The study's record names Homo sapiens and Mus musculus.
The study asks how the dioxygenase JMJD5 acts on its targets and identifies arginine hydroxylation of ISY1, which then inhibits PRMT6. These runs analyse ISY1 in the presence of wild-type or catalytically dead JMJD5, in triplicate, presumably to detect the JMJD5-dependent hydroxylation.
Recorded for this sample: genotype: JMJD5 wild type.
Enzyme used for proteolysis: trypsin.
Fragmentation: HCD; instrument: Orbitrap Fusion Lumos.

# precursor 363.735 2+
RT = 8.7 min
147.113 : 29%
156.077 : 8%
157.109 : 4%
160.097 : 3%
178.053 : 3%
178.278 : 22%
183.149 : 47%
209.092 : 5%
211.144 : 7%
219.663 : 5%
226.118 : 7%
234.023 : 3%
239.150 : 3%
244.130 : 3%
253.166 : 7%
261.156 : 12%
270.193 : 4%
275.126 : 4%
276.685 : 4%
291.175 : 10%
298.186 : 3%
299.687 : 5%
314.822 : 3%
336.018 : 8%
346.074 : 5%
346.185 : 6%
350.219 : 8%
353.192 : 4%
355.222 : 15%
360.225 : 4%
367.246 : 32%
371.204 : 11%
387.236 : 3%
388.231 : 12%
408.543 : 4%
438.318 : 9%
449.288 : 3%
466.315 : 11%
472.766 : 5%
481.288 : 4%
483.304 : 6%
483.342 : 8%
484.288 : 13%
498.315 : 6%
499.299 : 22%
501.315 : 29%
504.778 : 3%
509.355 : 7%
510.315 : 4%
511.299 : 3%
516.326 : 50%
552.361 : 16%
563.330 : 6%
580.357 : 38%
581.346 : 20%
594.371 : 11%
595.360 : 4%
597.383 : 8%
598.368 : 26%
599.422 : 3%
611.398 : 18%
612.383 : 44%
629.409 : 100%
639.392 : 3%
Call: LPRVGGK 0.75; alternatively PLRVGGK 0.10; alternatively another sequence or form 0.15
Precursor neutral mass: 725.455 Da
Matched peaks (top candidate): 147.113 -> y1, 183.149 -> a2, 211.144 -> b2, 244.130 -> y3-NH3, 253.166 -> b5-H2O 2+, 261.156 -> y3, 350.219 -> b3-NH3, 355.222 -> precursor-NH3 2+, 360.225 -> y4, 367.246 -> b3, 438.318 -> a4, 449.288 -> b4-NH3, 466.315 -> b4, 499.299 -> y5-NH3, 516.326 -> y5, 552.361 -> a6, 563.330 -> b6-NH3, 580.357 -> b6